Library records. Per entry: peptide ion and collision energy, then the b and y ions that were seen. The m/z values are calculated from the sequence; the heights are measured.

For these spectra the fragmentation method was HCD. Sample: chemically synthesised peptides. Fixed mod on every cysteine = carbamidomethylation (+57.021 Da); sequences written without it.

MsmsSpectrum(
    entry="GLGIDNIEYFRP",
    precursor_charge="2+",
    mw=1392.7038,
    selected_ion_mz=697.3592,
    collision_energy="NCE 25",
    ions=[(116.071, 12, "y1"), (171.113, 16, "b2"), (228.134, 29, "b3"), (272.172, 28, "y2"), (341.218, 15, "b4"), (419.240, 22, "y3"), (456.245, 12, "b5"), (570.288, 4, "b6"), (582.303, 39, "y4"), (583.796, 3, "y9++"), (612.306, 8, "y10++"), (639.828, 30, "b11++"), (668.848, 6, "y11++"), (683.372, 10, "b7"), (711.346, 87, "y5"), (812.415, 4, "b8"), (824.430, 23, "y6"), (938.473, 34, "y7"), (975.478, 2, "b9"), (1053.500, 100, "y8"), (1122.547, 4, "b10"), (1223.605, 29, "y10"), (1278.648, 4, "b11")]
)

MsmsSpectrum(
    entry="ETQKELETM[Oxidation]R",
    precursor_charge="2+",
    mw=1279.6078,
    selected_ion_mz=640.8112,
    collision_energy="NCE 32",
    ions=[(175.119, 14, "y1"), (423.202, 24, "y3"), (461.737, 20, "y7++"), (525.766, 18, "y8++"), (552.245, 42, "y4"), (576.290, 23, "y9++"), (665.329, 57, "y5"), (729.378, 13, "b6"), (794.371, 100, "y6"), (922.466, 61, "y7")]
)

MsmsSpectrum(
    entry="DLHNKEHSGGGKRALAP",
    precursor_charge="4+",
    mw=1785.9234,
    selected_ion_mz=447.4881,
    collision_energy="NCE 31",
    ions=[(116.071, 100, "y1"), (187.108, 9, "y2"), (229.118, 3, "b2"), (366.177, 13, "b3"), (437.712, 11, "b7++"), (457.264, 3, "y10++"), (474.592, 3, "y14+++"), (480.220, 2, "b4"), (481.228, 7, "b8++"), (496.587, 6, "b14+++"), (509.739, 1, "b9++"), (520.278, 15, "y15+++"), (525.794, 2, "y11++"), (534.282, 16, "b15+++"), (557.961, 37, "b16+++"), (557.973, 37, "y16+++"), (608.315, 1, "b5"), (654.363, 8, "y13++"), (712.446, 3, "y7"), (737.358, 2, "b6"), (800.919, 3, "b15++"), (874.417, 1, "b7"), (913.521, 1, "y10")]
)

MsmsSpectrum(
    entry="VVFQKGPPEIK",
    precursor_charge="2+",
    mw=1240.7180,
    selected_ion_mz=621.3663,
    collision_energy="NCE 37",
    ions=[(147.113, 42, "y1"), (199.144, 58, "b2"), (260.197, 38, "y2"), (346.213, 9, "b3"), (384.734, 3, "y7++"), (389.239, 3, "y3"), (448.764, 2, "y8++"), (474.271, 3, "b4"), (486.292, 19, "y4"), (522.298, 12, "y9++"), (571.832, 5, "y10++"), (583.345, 61, "y5"), (640.366, 100, "y6"), (659.388, 7, "b6"), (768.461, 65, "y7"), (896.520, 9, "y8"), (982.536, 5, "b9"), (1043.588, 36, "y9"), (1142.657, 4, "y10")]
)

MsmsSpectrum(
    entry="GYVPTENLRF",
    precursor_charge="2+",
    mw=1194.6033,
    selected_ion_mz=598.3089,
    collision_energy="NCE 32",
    ions=[(166.086, 1, "y1"), (221.092, 35, "b2"), (320.160, 4, "b3"), (322.187, 1, "y2"), (390.206, 1, "y6++"), (417.213, 1, "b4"), (435.271, 1, "y3"), (438.732, 52, "y7++"), (488.267, 3, "y8++"), (549.314, 6, "y4"), (678.357, 13, "y5"), (779.405, 23, "y6"), (876.457, 100, "y7"), (975.526, 4, "y8"), (1030.532, 1, "b9")]
)

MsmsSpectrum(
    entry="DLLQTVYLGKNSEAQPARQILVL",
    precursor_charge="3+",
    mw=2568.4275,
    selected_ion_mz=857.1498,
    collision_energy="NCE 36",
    ions=[(132.102, 27, "y1"), (229.118, 100, "b2"), (231.170, 66, "y2"), (342.202, 47, "b3"), (344.254, 2, "y3"), (470.261, 15, "b4"), (571.309, 25, "b5"), (623.346, 4, "b11++"), (670.377, 15, "b6"), (741.498, 3, "y6"), (812.462, 3, "y15++"), (833.440, 11, "b7"), (909.588, 67, "y8"), (946.524, 5, "b8"), (950.536, 9, "y17++"), (993.026, 5, "b18++"), (1037.647, 6, "y9"), (1050.594, 6, "y19++"), (1057.055, 33, "b19++"), (1108.684, 9, "y10"), (1113.598, 29, "b20++"), (1114.624, 20, "y20++"), (1170.140, 14, "b21++"), (1237.726, 3, "y11")]
)

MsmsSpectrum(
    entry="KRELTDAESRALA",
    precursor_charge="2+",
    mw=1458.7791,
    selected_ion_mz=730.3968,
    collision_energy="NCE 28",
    ions=[(285.203, 11, "b2"), (517.309, 58, "y5"), (593.812, 32, "b10++"), (629.331, 12, "b11++"), (646.352, 6, "y6"), (666.349, 33, "y12++"), (685.873, 33, "b12++"), (717.389, 98, "y7"), (743.405, 100, "b6"), (933.464, 6, "y9"), (943.484, 32, "b8"), (1046.548, 9, "y10"), (1175.590, 15, "y11")]
)

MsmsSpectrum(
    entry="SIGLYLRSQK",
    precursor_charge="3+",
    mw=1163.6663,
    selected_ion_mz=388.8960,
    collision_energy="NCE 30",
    ions=[(147.113, 27, "y1"), (201.123, 17, "b2"), (258.145, 7, "b3"), (316.198, 2, "y5++"), (362.203, 5, "y3"), (397.730, 49, "y6++"), (454.272, 13, "y7++"), (482.782, 100, "y8++"), (518.305, 23, "y4"), (631.389, 50, "y5"), (794.452, 95, "y6"), (964.557, 1, "y8")]
)

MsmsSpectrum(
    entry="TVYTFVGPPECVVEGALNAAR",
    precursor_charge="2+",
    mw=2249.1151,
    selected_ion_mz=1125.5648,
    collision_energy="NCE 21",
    ions=[(175.119, 14, "y1"), (246.156, 9, "y2"), (317.193, 7, "y3"), (431.236, 18, "y4"), (544.320, 10, "y5"), (612.303, 18, "b5"), (672.379, 16, "y7"), (693.346, 48, "y13++"), (711.371, 44, "b6"), (741.872, 75, "y14++"), (768.393, 35, "b7"), (770.383, 27, "y15++"), (801.421, 7, "y8"), (819.917, 16, "y16++"), (893.451, 7, "y17++"), (900.490, 9, "y9"), (943.975, 13, "y18++"), (1025.507, 17, "y19++"), (1385.684, 11, "y13"), (1482.737, 64, "y14"), (1539.758, 100, "y15"), (1638.827, 15, "y16")]
)